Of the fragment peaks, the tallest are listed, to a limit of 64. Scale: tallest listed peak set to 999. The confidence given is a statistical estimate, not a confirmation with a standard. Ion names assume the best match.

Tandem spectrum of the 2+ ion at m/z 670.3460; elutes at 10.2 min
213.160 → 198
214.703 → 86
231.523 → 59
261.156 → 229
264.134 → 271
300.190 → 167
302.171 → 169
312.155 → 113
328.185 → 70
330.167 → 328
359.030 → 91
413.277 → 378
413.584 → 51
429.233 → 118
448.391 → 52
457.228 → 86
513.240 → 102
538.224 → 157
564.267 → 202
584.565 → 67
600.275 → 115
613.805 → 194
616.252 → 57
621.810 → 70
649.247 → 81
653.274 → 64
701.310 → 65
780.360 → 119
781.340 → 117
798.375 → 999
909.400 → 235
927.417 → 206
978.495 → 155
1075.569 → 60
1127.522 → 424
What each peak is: 798.375 is y7 | 413.277 is b3 | 330.167 is int(K(lac)E) | 909.400 is y8-H2O | 261.156 is y2 | 927.417 is y8 | 564.267 is y9^2+ | 213.160 is b2 | 613.805 is y10^2+ | 302.171 is int(K(lac)E-CO) | 300.190 is int(VK(lac)) | 538.224 is int(PTSHD) | 780.360 is y7-H2O | 429.233 is int(VK(lac)E) | 781.340 is y7-NH3 | 600.275 is y5 | 312.155 is int(K(lac)E-H2O) | 513.240 is y4
Candidate: IVK(lac)EPTSHDNK
Est. probability: 0.75

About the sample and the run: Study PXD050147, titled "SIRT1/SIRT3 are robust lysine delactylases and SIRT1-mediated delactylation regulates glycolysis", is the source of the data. Sample source (organism): Homo sapiens. Experimental condition: strain: HepG2; material: cells; health: hepatoblastoma; genotype: SIRT1 knockout; extract: lysine lactylation peptide enrichment (pan anti-Kla). The protein sample was treated with trypsin for digestion. Fragmentation by HCD; spectra measured on Q Exactive HF.